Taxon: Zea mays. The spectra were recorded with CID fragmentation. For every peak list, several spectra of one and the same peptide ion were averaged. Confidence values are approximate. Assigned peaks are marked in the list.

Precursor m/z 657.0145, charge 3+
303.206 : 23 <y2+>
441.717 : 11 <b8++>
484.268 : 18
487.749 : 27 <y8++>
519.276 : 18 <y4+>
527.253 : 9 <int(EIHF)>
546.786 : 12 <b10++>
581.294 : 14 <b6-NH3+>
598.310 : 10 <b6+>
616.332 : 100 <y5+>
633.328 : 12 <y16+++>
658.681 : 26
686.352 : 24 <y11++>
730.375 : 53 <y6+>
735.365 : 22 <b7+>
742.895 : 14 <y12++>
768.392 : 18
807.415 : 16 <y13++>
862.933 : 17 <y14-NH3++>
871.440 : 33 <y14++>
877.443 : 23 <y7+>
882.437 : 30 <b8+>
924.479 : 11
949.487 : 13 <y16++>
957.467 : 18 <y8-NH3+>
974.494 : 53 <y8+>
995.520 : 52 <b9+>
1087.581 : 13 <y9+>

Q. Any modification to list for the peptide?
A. No, there is none to report.

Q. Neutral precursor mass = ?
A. The value is 1968.022 Da, the product of (m/z − 1.00728) and 3.

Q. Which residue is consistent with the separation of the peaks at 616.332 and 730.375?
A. The separation is 114.043, consistent with asparagine (N) at residue mass 114.043.

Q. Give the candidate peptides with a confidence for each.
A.
1. AGVQEIHFLPFNPTDKR - 99%